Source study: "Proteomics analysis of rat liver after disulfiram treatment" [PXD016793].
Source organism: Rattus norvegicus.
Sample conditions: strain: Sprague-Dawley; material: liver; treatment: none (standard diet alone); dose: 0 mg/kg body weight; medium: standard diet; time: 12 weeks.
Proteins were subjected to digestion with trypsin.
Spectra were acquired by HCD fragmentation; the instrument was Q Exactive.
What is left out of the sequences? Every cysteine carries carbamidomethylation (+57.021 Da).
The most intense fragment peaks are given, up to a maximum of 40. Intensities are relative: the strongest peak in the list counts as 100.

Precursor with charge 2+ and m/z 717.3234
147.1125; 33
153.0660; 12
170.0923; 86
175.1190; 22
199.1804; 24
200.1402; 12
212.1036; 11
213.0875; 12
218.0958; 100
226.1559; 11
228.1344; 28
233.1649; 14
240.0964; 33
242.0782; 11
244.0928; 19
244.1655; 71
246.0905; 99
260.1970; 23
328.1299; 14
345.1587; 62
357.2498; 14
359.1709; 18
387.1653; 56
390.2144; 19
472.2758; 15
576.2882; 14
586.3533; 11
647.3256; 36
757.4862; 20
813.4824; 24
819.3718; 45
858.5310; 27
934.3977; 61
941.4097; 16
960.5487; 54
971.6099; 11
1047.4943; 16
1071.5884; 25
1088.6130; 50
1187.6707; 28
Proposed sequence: (pyro)-EQFLDGDAWTNR [75%]; something else [25%]
Precursor neutral mass: 1432.632 Da
Identified fragments:
y1: 175.12
a2: 212.10
b2: 240.10
int(GDA): 244.09
a3: 359.17
b3: 387.17
y3: 390.21
y4: 576.29
y5: 647.33
y7: 819.37
y8: 934.40
y9: 1047.49